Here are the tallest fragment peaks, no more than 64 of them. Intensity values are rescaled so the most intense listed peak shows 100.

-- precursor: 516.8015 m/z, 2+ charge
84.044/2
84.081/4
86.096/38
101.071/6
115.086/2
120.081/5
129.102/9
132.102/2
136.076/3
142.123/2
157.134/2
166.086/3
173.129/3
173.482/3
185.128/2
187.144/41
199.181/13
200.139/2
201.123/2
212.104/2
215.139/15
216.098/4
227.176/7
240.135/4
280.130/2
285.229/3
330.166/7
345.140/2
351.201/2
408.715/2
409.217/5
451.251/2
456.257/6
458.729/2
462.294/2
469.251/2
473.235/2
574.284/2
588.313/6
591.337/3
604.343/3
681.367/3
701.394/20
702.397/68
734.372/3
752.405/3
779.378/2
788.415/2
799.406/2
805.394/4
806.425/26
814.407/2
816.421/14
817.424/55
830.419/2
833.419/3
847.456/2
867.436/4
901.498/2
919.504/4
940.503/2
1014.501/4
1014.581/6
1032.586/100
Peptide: ILSQEKTTL
How sure: 0.99
Also possible: none in contention
Mods: none; Formula: C45H81N11O16; Monoisotopic mass: 1031.5863 Da; Bonds covered: 5 of 8; Protein: Calcium-independent phospholipase A2-gamma (PNPLA8, Q9NP80); Location: 751-759; Protein's organism: Homo sapiens; Measured neutral mass: 1031.588 Da; Order taken from the database: S3-Q4, K6-T8
Matched peaks:
immonium E-H2O 84.04
immonium K-NH3 84.08
immonium L/I 86.10
immonium Q 101.07
y1 132.10
a2 199.18
y2-H2O 215.14
b2 227.18
int. SQE 345.14
y6-H2O++ 351.20
b8++ 451.25
y4 462.29
int. SQEK 473.24
y5 591.34
y6-H2O 701.39
y7-H2O 788.42
y7 806.43
b8 901.50
y8 919.50
prec 1032.59

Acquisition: The sample analysed here came from Homo sapiens. Recorded for this sample: run type: fraction series; strain: SK-N-MC expressing HLA-A*02:01; material: cells; health: Ewing sarcoma; treatment: untreated; extract: HLA class I peptides (bb7.2 immunoprecipitation); fraction: 4. The peptides were analyzed without enzymatic digestion. Note that the instrument was Orbitrap Fusion.